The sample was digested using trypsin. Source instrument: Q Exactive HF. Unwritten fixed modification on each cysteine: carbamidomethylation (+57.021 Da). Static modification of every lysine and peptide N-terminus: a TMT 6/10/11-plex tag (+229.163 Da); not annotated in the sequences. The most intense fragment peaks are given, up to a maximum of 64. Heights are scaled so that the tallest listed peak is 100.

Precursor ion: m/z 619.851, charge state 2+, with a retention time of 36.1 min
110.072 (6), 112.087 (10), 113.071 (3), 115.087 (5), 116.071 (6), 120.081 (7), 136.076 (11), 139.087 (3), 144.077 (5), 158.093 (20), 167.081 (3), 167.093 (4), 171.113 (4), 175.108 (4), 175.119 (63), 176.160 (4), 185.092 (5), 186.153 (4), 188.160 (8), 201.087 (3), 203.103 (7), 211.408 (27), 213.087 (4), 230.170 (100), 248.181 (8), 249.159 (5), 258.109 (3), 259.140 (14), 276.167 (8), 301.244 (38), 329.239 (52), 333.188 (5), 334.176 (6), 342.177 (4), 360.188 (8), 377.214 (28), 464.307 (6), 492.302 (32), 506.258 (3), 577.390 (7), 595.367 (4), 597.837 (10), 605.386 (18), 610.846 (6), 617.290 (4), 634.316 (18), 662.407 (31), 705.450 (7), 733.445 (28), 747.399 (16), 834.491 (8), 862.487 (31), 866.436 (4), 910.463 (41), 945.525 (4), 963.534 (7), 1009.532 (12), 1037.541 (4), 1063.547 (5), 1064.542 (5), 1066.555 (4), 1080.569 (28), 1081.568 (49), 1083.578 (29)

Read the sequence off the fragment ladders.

Precursor m/z 619.851, charge 2+, neutral mass 1237.687 Da.

y series read C-terminus first; origin at water plus a proton (19.018):
y1 175.119: +156.101 = R
y2 276.167: +101.048 = T
y3 377.214: +101.047 = T
y4 506.258: +129.044 = E
y? 634.316: +128.058 = possibly Q, or A + G
y? 747.399: +113.083 = L/I
y? 910.463: +163.064 = Y
Subtracting the last y ion from MH+: 328.23 = V with the terminal +229.16

From the N-terminus, the b series, with one proton (1.007) as its origin:
b1 329.239: +328.232 = V with the terminal +229.16
b2 492.302: +163.063 = Y
b3 605.386: +113.084 = L/I
b4 662.407: +57.021 = G
b5 733.445: +71.038 = A
b6 862.487: +129.042 = E
b7 963.534: +101.047 = T
From the final b ion to the whole peptide (MH+ minus water): 257.15 = possibly R + T

Sequence matched: VYLGAETTR (theoretical mass 1237.687 Da). These steps cannot tell L from I.

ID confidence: 99%
Peak annotations:
112.087: Imm-R-17
136.076: Imm-Y
158.093: y_1-17
171.113: int. LG
175.108: int. TT-28
175.119: y_1
185.092: int. TT-18
201.087: int. AE
203.103: int. TT
230.170: tag ion
258.109: int. GAE
259.140: y_2-17
276.167: y_2
301.244: a_1
329.239: b_1
334.176: int. YLG
360.188: y_3-17
377.214: y_3
464.307: a_2
492.302: b_2
506.258: y_4
577.390: a_3
605.386: b_3
610.846: prec-18^2
617.290: y_6-17
634.316: y_6
662.407: b_4
705.450: a_5
733.445: b_5
747.399: y_7
834.491: a_6
862.487: b_6
910.463: y_8
945.525: b_7-18
963.534: b_7